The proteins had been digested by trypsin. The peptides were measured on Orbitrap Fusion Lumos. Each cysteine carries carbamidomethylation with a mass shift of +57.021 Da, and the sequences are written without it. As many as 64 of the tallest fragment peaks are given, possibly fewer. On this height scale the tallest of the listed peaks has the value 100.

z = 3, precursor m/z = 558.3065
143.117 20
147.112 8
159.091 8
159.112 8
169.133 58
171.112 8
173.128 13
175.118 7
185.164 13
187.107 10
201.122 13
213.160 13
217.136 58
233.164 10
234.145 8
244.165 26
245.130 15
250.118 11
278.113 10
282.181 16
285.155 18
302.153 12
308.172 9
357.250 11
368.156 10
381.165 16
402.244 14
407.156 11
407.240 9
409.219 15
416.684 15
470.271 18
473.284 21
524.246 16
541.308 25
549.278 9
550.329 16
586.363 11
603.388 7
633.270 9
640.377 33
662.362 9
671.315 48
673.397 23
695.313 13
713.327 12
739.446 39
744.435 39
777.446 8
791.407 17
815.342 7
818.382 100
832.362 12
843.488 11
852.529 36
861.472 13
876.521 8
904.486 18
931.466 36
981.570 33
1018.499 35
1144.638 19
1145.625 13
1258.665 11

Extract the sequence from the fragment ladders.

Precursor m/z 558.3065, charge 3+, neutral mass 1671.898 Da.

From a start of water plus a proton (19.018), the y ions read from the C-terminal end:
y1 147.112: +128.094 = K
y2 234.145: +87.033 = S
y4 470.271: +236.126 = a gap, perhaps H + V
y5 541.308: +71.037 = A
y6 640.377: +99.069 = V
y7 739.446: +99.069 = V
y8 852.529: +113.083 = L/I
y9 981.570: +129.041 = E
y10 1144.638: +163.068 = Y
Step from the final y ion to the whole peptide (MH+): 528.27 = a stretch of undetermined residues

In the b series, reading runs from the N-terminus and begins at a proton (1.007):
b2 245.130: +244.123 = a gap, perhaps F + P, or L/I + M
b3 302.153: +57.023 = G

Between the cleavages of b 302.153 and y 1144.638, by the precursor mass: 227.12 = a gap, perhaps A + R, or L/I + N, or Q + V

Sequence with mass gaps: <244.123>G<227.12>YELVVA<236.126>SK. L stands for leucine or isoleucine, which have the same mass.

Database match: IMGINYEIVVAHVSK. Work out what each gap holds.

The gap of 244.123 is IM, calculated 244.125.
The gap of 227.12 is IN, calculated 227.127.
The gap of 236.126 is HV, calculated 236.127.
Calculated mass 1671.902 Da; observed 1671.898 Da.

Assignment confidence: very high
Peak labels: 147.112 = y(1)+, 217.136 = a(2)+, 234.145 = y(2)+, 245.130 = b(2)+, 285.155 = internal-GIN, 302.153 = b(3)+, 308.172 = internal-VAH, 407.156 = internal-NYE, 407.240 = internal-VVAH, 470.271 = y(4)+, 541.308 = y(5)+, 640.377 = y(6)+, 739.446 = y(7)+, 852.529 = y(8)+, 981.570 = y(9)+, 1144.638 = y(10)+
Another precursor seems to contribute: VSIFFDYAR [z=2] - 175.118 = y(1)+, 187.107 = b(2)+, 409.219 = y(3)+, 524.246 = y(4)+, 671.315 = y(5)+, 818.382 = y(6)+, 931.466 = y(7)+, 1018.499 = y(8)+